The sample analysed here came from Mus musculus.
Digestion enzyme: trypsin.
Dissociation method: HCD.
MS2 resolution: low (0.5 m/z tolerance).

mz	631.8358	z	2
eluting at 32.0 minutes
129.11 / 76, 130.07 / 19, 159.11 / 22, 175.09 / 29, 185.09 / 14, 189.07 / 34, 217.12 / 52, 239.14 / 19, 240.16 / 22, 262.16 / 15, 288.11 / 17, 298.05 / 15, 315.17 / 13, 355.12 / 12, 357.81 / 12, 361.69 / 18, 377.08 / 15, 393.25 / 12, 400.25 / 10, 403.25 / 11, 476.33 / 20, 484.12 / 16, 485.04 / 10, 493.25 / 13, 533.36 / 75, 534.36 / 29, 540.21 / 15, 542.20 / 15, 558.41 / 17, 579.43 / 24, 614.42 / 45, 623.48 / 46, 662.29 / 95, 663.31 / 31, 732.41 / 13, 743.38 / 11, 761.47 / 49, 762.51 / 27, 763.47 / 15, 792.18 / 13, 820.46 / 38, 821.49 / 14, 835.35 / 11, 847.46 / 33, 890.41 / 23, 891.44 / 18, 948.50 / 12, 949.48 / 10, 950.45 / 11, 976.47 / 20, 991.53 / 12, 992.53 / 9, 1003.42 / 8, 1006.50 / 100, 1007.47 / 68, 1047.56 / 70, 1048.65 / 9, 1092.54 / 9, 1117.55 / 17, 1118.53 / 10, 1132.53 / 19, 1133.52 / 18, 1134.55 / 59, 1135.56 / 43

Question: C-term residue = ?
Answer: It is arginine (R).

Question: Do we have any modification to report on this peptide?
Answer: No reportable modification.

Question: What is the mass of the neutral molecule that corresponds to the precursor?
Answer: (m/z − 1.00728) × 2 = 1261.657 Da.

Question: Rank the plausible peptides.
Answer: KQGEGAIWAFR [99%]

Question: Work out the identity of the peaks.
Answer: imm. W 159.11 | y(1) 175.09 | b(2)-H2O 239.14 | b(2)-NH3 240.16 | y(3) 393.25 | y(4) 579.43 | y(7) 820.46 | y(7) isotope 821.49 | y(8) 949.48 | y(9) 1006.50 | y(9) isotope 1007.47 | y(10)-NH3 1117.55 | y(10)-NH3 isotope 1118.53 | y(10) 1134.55 | y(10) isotope 1135.56

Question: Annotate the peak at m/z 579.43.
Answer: Peak at m/z 579.43, assigned y(4): the last 4 residues (WAFR), charge 1+.

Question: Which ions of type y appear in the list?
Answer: y1, y3, y4, y7, y8, y9 and y10.